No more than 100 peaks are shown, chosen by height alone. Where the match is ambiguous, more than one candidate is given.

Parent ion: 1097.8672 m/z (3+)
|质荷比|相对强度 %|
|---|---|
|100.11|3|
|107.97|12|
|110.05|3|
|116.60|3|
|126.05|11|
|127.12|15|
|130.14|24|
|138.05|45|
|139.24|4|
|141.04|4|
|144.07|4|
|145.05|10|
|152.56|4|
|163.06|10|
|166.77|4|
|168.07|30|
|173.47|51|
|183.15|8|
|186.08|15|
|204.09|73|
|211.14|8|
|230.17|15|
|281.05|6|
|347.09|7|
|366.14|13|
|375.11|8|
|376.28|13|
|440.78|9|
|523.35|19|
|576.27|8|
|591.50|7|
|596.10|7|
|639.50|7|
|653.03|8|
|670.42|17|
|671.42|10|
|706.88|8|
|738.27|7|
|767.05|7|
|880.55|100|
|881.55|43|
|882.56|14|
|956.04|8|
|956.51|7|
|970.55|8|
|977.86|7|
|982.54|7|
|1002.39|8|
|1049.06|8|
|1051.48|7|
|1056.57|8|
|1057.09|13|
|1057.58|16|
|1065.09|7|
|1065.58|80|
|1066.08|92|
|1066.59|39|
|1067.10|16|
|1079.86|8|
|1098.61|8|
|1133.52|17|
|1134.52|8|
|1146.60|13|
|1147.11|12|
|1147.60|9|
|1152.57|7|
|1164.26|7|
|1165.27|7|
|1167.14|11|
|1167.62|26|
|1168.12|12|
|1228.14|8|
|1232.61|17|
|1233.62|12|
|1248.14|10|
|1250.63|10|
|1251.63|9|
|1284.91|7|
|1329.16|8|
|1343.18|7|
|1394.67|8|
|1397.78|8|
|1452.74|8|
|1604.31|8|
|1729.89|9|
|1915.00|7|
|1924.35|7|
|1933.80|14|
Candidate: [TMT6plex]-ANDSMVTVPLFFK[TMT6plex], glycosylated (about 1363 Da of glycan, composition uncertain), taking the precursor as the M+2 isotope peak
Probability: 0.90
Annotated peaks: tag reporter (127.12), tag reporter (130.14), HexNAc fragment (138.05), HexNAc fragment (144.07), HexNAc-2H2O (168.07), int PL-CO (183.15), HexNAc-H2O (186.08), HexNAc (204.09), int PL (211.14), tag ion (230.17), HexHexNAc (366.14), y1 (376.28), y5++ (440.78), y2 (523.35), y3 (670.42), y3 13C (671.42), y5 (880.55), y5 13C (881.55), y5 13C2 (882.56), Y1++ (1065.58), Y1++ 13C (1066.08), Y1++ 13C2 (1066.59), Y1++ 13C3 (1067.10), Y2++ (1167.14), Y3++ (1248.14), Y4++ (1329.16)

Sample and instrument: The biological material was derived from Chlamydomonas reinhardtii. Experimental condition: material: extracellular vesicles from culture medium. Cleavage enzyme: trypsin. Instrument used: Orbitrap Fusion. Fragmentation used: HCD.